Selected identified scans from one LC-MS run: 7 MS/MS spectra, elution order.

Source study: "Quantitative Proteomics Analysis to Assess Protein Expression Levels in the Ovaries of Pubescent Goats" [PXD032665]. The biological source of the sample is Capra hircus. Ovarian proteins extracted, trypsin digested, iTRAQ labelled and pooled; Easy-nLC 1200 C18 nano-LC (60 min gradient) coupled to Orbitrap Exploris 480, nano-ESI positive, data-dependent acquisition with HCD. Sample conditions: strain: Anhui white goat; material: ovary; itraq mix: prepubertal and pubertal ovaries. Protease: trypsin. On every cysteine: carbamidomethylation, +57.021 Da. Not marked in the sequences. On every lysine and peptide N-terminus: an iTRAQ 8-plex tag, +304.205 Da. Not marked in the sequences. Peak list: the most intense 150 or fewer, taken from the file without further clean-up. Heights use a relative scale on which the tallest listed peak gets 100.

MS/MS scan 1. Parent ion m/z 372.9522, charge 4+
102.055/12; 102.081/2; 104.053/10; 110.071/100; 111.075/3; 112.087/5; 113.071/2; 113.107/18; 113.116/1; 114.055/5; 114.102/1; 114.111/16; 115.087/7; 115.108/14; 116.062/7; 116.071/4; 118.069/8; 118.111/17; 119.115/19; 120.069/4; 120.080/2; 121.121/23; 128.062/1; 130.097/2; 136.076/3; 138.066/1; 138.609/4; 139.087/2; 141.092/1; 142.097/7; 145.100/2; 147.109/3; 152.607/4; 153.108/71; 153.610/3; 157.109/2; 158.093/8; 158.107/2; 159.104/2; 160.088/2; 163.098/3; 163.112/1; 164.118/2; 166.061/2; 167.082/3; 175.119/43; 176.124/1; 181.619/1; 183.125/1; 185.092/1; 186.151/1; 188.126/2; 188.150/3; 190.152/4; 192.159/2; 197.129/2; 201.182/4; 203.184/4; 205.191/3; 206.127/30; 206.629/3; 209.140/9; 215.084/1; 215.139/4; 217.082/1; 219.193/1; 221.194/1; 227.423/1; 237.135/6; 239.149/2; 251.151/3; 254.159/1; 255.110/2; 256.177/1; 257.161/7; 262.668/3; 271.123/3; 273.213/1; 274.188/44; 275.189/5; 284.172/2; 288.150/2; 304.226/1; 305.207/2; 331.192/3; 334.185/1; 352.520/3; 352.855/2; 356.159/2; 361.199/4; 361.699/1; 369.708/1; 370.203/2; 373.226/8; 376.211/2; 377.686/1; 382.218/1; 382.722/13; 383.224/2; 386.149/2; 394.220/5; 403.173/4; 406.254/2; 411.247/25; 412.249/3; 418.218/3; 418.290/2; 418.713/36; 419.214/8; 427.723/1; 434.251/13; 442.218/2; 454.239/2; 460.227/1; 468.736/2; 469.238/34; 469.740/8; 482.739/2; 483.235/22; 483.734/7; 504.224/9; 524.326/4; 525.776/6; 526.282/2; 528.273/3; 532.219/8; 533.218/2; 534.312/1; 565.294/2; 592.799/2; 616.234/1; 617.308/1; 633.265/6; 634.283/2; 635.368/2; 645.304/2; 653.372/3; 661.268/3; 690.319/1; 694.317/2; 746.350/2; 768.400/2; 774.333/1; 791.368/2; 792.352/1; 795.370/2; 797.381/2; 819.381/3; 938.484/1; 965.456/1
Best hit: EMRDELHVR - 0.99
Peak identities:
102.055  imm. E
104.053  imm. M
110.071  imm. H
111.075  imm. H isotope
112.087  imm. R-NH3
113.107  tag reporter
113.116  tag reporter
114.102  tag reporter
114.111  tag reporter
115.108  tag reporter
118.111  tag reporter
119.115  tag reporter
121.121  tag reporter
157.109  y1-H2O
158.093  y1-NH3
175.119  y1
176.124  y1 isotope
206.127  y3++
206.629  y3++ isotope
209.140  int HV-CO
237.135  int HV
251.151  int LH
254.159  y4-NH3++
256.177  y2-H2O
257.161  y2-NH3
262.668  y4++
274.188  y2
275.189  y2 isotope
288.150  int MR
352.520  y8+++
352.855  y8+++ isotope
361.199  b3++
361.699  b3++ isotope
394.220  y3-NH3
403.173  int MRD
406.254  a1
411.247  y3
412.249  y3 isotope
418.713  b4++
419.214  b4++ isotope
434.251  b1
454.239  y7-NH3++
483.235  b5++
483.734  b5++ isotope
524.326  y4
528.273  y8++
532.219  int MRDE
533.218  int MRDE isotope
565.294  b2
635.368  y5-H2O
653.372  y5
768.400  y6
965.456  b5

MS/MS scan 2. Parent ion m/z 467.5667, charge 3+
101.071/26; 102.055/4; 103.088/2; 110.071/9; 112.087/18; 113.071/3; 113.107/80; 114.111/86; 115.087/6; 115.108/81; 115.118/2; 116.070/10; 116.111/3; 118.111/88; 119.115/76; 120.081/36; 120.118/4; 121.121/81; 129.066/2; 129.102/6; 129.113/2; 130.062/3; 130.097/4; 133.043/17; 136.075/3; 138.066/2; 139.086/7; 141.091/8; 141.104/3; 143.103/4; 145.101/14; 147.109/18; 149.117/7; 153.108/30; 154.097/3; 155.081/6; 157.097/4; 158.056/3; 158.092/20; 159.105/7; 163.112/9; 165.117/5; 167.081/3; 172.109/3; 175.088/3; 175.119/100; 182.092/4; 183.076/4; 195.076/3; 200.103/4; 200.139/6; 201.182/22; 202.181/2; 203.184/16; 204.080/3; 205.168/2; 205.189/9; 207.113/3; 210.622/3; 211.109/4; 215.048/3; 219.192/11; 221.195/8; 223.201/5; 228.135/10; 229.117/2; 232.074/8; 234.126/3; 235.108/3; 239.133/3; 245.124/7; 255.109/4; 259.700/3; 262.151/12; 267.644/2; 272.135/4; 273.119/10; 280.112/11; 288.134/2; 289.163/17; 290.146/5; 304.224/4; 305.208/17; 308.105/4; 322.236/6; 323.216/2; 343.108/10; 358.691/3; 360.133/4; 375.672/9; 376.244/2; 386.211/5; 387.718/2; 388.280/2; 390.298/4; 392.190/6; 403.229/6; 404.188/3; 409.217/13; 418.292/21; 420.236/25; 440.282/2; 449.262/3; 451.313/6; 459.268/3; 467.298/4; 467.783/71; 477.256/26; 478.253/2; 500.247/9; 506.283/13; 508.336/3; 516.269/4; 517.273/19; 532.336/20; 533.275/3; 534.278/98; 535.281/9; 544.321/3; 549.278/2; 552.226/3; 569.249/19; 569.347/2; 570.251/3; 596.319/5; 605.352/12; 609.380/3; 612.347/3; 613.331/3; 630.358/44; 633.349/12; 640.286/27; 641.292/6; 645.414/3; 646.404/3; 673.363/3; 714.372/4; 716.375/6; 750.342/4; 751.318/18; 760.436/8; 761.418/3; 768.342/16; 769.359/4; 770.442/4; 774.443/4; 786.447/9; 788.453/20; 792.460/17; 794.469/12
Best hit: DGGVQACFSR - 0.99
Peak identities:
101.071  imm. Q
112.087  imm. R-NH3
113.107  tag reporter
114.111  tag reporter
115.108  tag reporter
115.118  tag reporter
116.111  tag reporter
118.111  tag reporter
119.115  tag reporter
120.118  tag reporter
121.121  tag reporter
129.113  imm. R
133.043  imm. C(cam)
158.092  y1-NH3
175.119  y1
245.124  y2-NH3
262.151  y2
360.133  int QAC
375.672  y6-H2O++
392.190  y3-NH3
409.217  y3
420.236  b1
449.262  a2
477.256  b2
506.283  a3
516.269  b3-H2O
534.278  b3
535.281  b3 isotope
552.226  y4-NH3
569.249  y4
570.251  y4 isotope
605.352  a4
633.349  b4
640.286  y5
641.292  y5 isotope
750.342  y6-H2O
751.318  y6-NH3
761.418  b5
768.342  y6

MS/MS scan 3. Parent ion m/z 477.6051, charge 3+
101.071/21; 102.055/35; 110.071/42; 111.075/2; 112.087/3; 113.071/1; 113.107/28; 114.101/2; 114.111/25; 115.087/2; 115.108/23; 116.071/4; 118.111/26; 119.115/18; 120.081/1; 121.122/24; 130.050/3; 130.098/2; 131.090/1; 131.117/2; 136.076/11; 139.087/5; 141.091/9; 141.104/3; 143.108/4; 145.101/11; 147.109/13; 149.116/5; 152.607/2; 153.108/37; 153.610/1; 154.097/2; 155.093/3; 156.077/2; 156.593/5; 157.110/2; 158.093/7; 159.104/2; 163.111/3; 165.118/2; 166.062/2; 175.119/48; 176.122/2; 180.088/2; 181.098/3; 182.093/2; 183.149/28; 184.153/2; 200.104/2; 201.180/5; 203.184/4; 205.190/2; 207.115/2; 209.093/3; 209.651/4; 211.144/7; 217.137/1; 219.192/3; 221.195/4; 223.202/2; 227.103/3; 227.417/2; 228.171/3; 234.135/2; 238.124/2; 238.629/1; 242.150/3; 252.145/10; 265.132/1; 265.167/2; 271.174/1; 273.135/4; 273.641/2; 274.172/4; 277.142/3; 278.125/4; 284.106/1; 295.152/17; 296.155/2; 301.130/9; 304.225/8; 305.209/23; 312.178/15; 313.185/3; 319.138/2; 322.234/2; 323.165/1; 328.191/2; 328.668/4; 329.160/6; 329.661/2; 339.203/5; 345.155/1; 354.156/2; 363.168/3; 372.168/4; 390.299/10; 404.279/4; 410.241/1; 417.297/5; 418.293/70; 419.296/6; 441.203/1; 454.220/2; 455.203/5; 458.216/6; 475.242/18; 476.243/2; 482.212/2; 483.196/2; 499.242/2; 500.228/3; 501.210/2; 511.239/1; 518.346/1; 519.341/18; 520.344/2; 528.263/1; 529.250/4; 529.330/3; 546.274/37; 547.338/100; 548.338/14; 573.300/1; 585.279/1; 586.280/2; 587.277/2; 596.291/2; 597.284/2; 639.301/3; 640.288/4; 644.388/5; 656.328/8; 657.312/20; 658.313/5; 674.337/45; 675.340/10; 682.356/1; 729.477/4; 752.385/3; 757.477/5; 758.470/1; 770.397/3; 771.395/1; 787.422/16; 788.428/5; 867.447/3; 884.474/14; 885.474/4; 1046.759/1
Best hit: LEPLQAYHR - 0.99
Peak identities:
101.071  imm. Q
102.055  imm. E
110.071  imm. H
111.075  imm. H isotope
112.087  imm. R-NH3
113.107  tag reporter
114.101  tag reporter
114.111  tag reporter
115.108  tag reporter
118.111  tag reporter
119.115  tag reporter
121.122  tag reporter
136.076  imm. Y
156.593  y2++
157.110  y1-H2O
158.093  y1-NH3
175.119  y1
176.122  y1 isotope
183.149  int PL-CO
184.153  int PL-CO isotope
200.104  int QA
209.093  int EP-H2O
211.144  int PL
227.103  int EP
238.124  y3++
242.150  int LQ
265.132  y4-NH3++
273.135  int YH-CO
273.641  y4++
295.152  y2-NH3
296.155  y2-NH3 isotope
301.130  int YH
312.178  y2
313.185  int LQA
329.160  y5-NH3++
329.661  y5-NH3++ isotope
339.203  int PLQ
363.168  int QAY
372.168  int AYH
390.299  a1
410.241  int PLQA
418.293  b1
419.296  b1 isotope
458.216  y3-NH3
475.242  y3
476.243  y3 isotope
500.228  int QAYH
519.341  a2
520.344  a2 isotope
529.250  y4-NH3
529.330  b2-H2O
546.274  y4
547.338  b2
548.338  b2 isotope
573.300  int PLQAY
644.388  b3
657.312  y5-NH3
658.313  y5-NH3 isotope
674.337  y5
675.340  y5 isotope
729.477  a4
757.477  b4
770.397  y6-NH3
771.395  y6-NH3 isotope
787.422  y6
788.428  y6 isotope
867.447  y7-NH3
884.474  y7
885.474  y7 isotope

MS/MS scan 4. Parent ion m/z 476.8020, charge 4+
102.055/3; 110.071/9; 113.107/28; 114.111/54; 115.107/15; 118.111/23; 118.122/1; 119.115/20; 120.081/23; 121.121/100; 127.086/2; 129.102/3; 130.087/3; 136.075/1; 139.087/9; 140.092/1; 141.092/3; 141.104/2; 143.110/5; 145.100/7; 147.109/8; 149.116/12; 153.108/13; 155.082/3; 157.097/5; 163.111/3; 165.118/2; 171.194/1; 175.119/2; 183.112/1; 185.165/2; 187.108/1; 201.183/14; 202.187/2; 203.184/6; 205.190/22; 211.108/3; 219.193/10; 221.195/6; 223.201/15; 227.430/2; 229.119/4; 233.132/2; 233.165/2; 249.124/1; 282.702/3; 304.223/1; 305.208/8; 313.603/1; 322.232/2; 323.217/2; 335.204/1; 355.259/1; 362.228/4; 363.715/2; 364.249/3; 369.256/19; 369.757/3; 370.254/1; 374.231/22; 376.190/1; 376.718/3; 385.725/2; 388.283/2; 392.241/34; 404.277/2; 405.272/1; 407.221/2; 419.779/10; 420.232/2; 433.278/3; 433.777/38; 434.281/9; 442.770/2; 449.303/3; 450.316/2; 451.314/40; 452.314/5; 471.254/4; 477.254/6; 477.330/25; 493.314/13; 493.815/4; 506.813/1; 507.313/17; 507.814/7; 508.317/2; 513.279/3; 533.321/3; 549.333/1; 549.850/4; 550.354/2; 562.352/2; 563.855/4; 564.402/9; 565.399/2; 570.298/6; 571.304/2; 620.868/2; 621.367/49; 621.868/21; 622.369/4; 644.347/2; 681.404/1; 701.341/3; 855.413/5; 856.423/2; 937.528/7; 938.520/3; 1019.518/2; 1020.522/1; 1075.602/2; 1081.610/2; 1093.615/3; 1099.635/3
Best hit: KEFLDVIK - 0.99
Peak identities:
102.055  imm. E
113.107  tag reporter
114.111  tag reporter
115.107  tag reporter
118.111  tag reporter
118.122  tag reporter
119.115  tag reporter
121.121  tag reporter
282.702  y2++
305.208  tag ion
369.256  b1++
369.757  b1++ isotope
433.777  b2++
434.281  b2++ isotope
451.314  y1
452.314  y1 isotope
507.313  b3++
507.814  b3++ isotope
508.317  b3++ 2nd isotope
563.855  b4++
564.402  y2
621.367  b5++
621.868  b5++ isotope
622.369  b5++ 2nd isotope

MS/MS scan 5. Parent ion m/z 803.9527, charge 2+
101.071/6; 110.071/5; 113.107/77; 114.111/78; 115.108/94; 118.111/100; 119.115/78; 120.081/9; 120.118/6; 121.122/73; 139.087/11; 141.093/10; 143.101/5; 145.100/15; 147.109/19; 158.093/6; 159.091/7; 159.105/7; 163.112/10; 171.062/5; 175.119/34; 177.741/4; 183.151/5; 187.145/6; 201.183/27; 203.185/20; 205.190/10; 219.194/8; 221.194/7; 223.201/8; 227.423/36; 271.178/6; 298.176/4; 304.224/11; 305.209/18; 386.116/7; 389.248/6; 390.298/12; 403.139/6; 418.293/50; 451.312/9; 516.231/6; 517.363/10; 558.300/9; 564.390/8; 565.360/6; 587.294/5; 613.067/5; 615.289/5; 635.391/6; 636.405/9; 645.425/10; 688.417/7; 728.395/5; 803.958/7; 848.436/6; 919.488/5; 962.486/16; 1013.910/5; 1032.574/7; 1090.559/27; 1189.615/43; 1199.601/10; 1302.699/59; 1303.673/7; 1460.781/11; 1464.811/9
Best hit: LVQNCLWTLR - 0.99
Peak identities:
101.071  imm. Q
113.107  tag reporter
114.111  tag reporter
115.108  tag reporter
118.111  tag reporter
119.115  tag reporter
120.118  tag reporter
121.122  tag reporter
158.093  y1-NH3
159.091  imm. W
175.119  y1
271.178  y2-NH3
389.248  y3
390.298  a1
403.139  int QNC
418.293  b1
517.363  b2
558.300  y4-NH3
645.425  b3
688.417  y5
803.958  parent++
848.436  y6
919.488  b5
962.486  y7
1032.574  b6
1090.559  y8
1189.615  y9
1302.699  b8-NH3

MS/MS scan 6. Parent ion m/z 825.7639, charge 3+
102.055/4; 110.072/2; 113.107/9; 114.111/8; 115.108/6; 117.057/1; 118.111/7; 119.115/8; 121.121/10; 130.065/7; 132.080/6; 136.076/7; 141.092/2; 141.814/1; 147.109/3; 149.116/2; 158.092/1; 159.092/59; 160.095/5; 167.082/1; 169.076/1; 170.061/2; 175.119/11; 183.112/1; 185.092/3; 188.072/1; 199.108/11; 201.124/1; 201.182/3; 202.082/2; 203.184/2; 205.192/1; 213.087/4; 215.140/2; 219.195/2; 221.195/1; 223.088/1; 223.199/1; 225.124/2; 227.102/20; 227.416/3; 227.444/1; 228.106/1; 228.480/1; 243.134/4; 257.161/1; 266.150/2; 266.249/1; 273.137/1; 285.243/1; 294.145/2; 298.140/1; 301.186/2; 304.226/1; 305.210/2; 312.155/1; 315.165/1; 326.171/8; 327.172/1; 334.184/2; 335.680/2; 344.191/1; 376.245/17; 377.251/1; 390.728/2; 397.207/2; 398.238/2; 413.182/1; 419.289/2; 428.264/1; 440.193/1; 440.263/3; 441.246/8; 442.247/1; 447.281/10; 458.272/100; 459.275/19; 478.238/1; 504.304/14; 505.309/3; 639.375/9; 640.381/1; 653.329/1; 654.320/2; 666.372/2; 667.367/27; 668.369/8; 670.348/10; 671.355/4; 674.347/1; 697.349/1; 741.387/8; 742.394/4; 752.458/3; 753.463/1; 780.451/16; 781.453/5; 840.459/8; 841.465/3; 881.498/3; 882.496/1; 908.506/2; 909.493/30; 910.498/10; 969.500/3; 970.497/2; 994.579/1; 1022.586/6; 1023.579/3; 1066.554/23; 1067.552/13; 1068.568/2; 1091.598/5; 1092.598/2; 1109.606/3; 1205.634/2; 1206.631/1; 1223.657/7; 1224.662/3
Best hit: AAGYLELSNWPEVAPDPSVR - 0.99
Peak identities:
102.055  imm. E
113.107  tag reporter
114.111  tag reporter
115.108  tag reporter
118.111  tag reporter
119.115  tag reporter
121.121  tag reporter
136.076  imm. Y
158.092  y1-NH3
159.092  imm. W
160.095  imm. W isotope
167.082  int PS-H2O
175.119  y1
183.112  int LS-H2O
185.092  int PS
199.108  int PE-CO
201.124  int LS
202.082  int SN
213.087  int PD
215.140  int LE-CO
225.124  int LE-H2O
227.102  int PE
228.106  int PE isotope
243.134  int LE
257.161  y2-NH3
305.210  tag ion
315.165  int LSN
326.171  int PEV
327.172  int PEV isotope
335.680  y6++
344.191  y3-NH3
376.245  b1
377.251  b1 isotope
397.207  int PEVA
413.182  int WPE
419.289  a2
440.263  y4-H2O
441.246  y4-NH3
442.247  y4-NH3 isotope
447.281  b2
458.272  y4
459.275  y4 isotope
504.304  b3
505.309  b3 isotope
639.375  a4
640.381  a4 isotope
653.329  y6-NH3
667.367  b4
668.369  b4 isotope
670.348  y6
671.355  y6 isotope
741.387  y7
742.394  y7 isotope
752.458  a5
753.463  a5 isotope
780.451  b5
781.453  b5 isotope
840.459  y8
841.465  y8 isotope
881.498  a6
882.496  a6 isotope
909.493  b6
910.498  b6 isotope
969.500  y9
970.497  y9 isotope
994.579  a7
1022.586  b7
1066.554  y10
1067.552  y10 isotope
1091.598  b8-H2O
1092.598  b8-H2O isotope
1109.606  b8
1205.634  b9-H2O
1206.631  b9-H2O isotope
1223.657  b9
1224.662  b9 isotope

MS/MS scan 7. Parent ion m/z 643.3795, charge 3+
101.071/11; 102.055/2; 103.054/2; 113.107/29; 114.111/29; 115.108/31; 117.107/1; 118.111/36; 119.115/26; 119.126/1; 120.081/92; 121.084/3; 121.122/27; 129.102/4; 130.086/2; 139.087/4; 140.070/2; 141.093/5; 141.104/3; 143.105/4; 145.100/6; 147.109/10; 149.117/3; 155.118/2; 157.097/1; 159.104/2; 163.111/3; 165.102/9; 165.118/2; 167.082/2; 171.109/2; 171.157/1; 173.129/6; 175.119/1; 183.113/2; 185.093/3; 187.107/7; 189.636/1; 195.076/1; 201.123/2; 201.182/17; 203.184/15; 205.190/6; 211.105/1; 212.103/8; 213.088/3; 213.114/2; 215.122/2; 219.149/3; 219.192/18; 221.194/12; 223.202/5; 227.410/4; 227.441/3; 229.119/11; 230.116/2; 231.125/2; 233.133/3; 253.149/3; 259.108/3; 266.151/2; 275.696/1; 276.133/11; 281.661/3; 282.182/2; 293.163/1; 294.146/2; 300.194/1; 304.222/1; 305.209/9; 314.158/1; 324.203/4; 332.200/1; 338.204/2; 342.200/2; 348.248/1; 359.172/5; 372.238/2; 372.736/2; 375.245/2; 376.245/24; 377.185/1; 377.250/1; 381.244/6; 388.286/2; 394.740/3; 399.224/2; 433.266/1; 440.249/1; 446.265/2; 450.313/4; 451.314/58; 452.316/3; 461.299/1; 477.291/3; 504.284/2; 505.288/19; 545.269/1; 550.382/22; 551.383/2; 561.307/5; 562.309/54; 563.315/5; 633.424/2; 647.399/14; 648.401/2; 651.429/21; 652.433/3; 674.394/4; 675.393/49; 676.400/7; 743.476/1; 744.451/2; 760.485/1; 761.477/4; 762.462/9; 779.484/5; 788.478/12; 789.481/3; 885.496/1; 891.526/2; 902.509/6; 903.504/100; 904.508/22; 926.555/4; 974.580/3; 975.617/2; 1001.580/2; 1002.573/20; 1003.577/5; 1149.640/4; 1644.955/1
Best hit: AEGILDVFQTVK - 0.99
Peak identities:
101.071  imm. Q
102.055  imm. E
113.107  tag reporter
114.111  tag reporter
115.108  tag reporter
117.107  tag reporter
118.111  tag reporter
119.115  tag reporter
121.122  tag reporter
173.129  int TV-CO
183.113  int TV-H2O
201.123  int TV
229.119  int LD
275.696  y2++
276.133  int FQ
305.209  tag ion
342.200  int ILD
348.248  a1
376.245  b1
377.250  b1 isotope
381.244  y4-H2O++
399.224  int GILD
451.314  y1
452.316  y1 isotope
477.291  a2
505.288  b2
550.382  y2
551.383  y2 isotope
562.309  b3
563.315  b3 isotope
633.424  y3-H2O
647.399  a4
648.401  a4 isotope
651.429  y3
652.433  y3 isotope
675.393  b4
676.400  b4 isotope
760.485  a5
761.477  y4-H2O
762.462  y4-NH3
779.484  y4
788.478  b5
789.481  b5 isotope
885.496  b6-H2O
903.504  b6
904.508  b6 isotope
926.555  y5
974.580  a7
1002.573  b7
1003.577  b7 isotope
1149.640  b8